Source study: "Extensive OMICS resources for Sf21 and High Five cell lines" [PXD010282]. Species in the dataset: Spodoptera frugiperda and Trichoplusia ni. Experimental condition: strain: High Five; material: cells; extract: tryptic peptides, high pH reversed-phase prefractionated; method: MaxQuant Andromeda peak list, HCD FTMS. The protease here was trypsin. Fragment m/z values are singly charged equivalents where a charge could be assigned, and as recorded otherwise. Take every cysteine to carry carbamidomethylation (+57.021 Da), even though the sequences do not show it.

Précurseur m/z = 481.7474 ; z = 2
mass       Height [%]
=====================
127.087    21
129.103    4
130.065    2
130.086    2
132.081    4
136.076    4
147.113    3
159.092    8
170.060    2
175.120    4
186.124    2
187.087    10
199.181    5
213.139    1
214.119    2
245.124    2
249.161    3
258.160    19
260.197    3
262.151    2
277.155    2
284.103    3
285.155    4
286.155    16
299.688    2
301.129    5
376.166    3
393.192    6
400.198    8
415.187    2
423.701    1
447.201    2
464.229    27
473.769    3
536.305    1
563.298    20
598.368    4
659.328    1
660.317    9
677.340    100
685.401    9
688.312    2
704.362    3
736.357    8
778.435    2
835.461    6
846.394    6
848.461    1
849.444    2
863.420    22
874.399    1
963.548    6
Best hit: VWNVAMSR [0.99]
Modified residues: none
Theoretical neutral mass: 961.4804 Da
Error: -0.1 ppm
Explained intensity: 69%
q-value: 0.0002
Protein: Transducin beta-like protein 3 (LOC113492152, A0A7E5VAH3)
Location: 274-281
Taxon: Trichoplusia ni
Order not fixed by the main ion series: none
Ions assigned:
imm(W) 159.09
y1 175.12
int(NV-28) 186.12
int(NV) 214.12
y2-17 245.12
a2 258.16
y2 262.15
int(NVA) 285.16
b2 286.16
int(WN) 301.13
y3-17 376.17
y3 393.19
b3 400.20
y7-17^2 423.70
y4-17 447.20
y4 464.23
y5 563.30
y6-18 659.33
y6-17 660.32
y6 677.34
y7-17 846.39
y7 863.42